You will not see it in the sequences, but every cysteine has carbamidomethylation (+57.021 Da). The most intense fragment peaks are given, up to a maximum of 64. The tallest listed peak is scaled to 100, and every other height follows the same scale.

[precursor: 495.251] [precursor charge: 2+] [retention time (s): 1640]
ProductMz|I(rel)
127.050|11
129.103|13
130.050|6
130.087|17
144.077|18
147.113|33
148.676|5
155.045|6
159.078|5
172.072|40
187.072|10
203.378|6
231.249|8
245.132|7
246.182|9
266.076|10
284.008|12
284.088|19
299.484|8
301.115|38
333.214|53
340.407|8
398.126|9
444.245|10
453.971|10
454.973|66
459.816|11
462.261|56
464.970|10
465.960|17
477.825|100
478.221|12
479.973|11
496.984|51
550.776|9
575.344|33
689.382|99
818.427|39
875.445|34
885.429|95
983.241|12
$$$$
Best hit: NGENIESVK (0.99)
Calculated monoisotopic mass: 988.4825 Da
Explained intensity: 53%
Species: Homo sapiens
Annotation: 147.113 y1; 246.182 y2; 333.214 y3; 462.261 y4; 575.344 y5; 689.382 y6; 818.427 y7; 875.445 y8; 172.072 b2; 301.115 b3; 129.103 y1-H2O; 130.087 y1-NH3; 444.245 y4-H2O; 155.045 b2-NH3; 284.088 b3-NH3; 398.126 b4-NH3; 144.077 a2; 159.078 GE-CO internal; 187.072 GE internal

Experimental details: The sample was prepared from Homo sapiens. The method of fragmentation was HCD.